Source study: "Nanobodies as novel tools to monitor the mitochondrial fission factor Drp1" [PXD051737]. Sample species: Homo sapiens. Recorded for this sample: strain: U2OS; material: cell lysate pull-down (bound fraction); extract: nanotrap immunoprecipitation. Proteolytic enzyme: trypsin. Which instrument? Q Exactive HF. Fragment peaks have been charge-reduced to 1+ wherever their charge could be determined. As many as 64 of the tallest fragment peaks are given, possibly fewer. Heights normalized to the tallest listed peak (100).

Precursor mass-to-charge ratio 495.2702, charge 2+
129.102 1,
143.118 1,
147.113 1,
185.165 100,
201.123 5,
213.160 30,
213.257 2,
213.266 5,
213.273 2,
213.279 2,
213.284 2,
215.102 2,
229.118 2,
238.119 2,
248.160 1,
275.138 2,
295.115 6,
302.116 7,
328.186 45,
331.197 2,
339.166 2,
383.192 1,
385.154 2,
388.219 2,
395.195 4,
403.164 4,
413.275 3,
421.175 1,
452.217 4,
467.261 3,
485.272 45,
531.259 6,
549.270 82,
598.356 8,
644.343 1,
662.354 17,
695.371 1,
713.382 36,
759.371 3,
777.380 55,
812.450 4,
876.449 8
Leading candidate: LVDLPGM(+15.99)TK
Estimated confidence: 99%
Other contenders: none
Modifications: oxidation on M7
Formula: C43H76N10O14S
Precursor error: -0.5 ppm
Measured neutral mass: 988.526 Da
Peptide ends: one end was not made by the enzyme
Identified fragments: 129.102 = y1-H2O | 147.113 = y1 | 185.165 = a2 | 201.123 = DL-CO internal | 213.160 = b2 | 215.102 = VD internal | 229.118 = DL internal | 248.160 = y2 | 275.138 = y5^2 | 302.116 = PGM(+15.99) internal | 328.186 = b3 | 331.197 = y3-CH4SO | 383.192 = DLPG internal | 388.219 = y4-CH4SO | 395.195 = y3 | 403.164 = PGM(+15.99)T internal | 452.217 = y4 | 485.272 = y5-CH4SO | 531.259 = y5-H2O | 549.270 = y5 | 598.356 = y6-CH4SO | 644.343 = y6-H2O | 662.354 = y6 | 713.382 = y7-CH4SO | 759.371 = y7-H2O | 777.380 = y7 | 812.450 = y8-CH4SO | 876.449 = y8